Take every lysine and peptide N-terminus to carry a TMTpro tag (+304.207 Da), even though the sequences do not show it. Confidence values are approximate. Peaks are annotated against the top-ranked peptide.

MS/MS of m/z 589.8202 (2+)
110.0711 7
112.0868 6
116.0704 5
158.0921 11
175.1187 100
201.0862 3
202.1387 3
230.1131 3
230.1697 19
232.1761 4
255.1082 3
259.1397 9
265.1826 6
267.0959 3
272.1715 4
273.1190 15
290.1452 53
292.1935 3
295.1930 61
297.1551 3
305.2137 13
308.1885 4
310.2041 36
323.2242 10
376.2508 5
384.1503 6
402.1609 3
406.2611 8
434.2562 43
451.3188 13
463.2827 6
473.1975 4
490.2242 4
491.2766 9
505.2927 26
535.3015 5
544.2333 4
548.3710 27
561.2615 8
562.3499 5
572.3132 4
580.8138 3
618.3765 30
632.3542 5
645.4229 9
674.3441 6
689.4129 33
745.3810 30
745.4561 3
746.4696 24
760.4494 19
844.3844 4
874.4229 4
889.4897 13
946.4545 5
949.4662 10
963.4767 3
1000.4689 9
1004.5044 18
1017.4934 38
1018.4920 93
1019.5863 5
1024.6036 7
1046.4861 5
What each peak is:
175.1187  y1
290.1452  y2
434.2562  b1
689.4129  b4
745.3810  y7
618.3765  b3
505.2927  b2
760.4494  b5
273.1190  y2-NH3
305.2137  whole tag
889.4897  b6
158.0921  y1-NH3
406.2611  a1
561.2615  y5
112.0868  imm R-NH3
674.3441  y6
473.1975  y4-NH3
544.2333  y5-NH3
490.2242  y4
201.0862  AE internal
580.8138  parent-H2O(2+)
402.1609  y3-NH3
Peptide: EALAAEDR
Estimated probability: 99%
Calculated monoisotopic mass: 1177.6264 Da
Matched intensity: 46%
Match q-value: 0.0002
Protein match: Thyroid hormone receptor interactor 11 (Trip11, B2RY51)
Protein positions: 1595-1602
Residues the ladder does not order: none

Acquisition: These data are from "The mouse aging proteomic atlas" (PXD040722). Sample organism: Mus musculus. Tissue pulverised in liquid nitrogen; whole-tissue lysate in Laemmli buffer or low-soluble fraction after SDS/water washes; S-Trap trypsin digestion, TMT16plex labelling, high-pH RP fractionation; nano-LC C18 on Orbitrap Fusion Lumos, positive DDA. Recorded for this sample: strain: C57BL/6J; genotype: wild type; mixed in run: ages 6, 15, 24 and 30 months. Protease for the digest: trypsin. What were the spectra measured on? Orbitrap Fusion Lumos.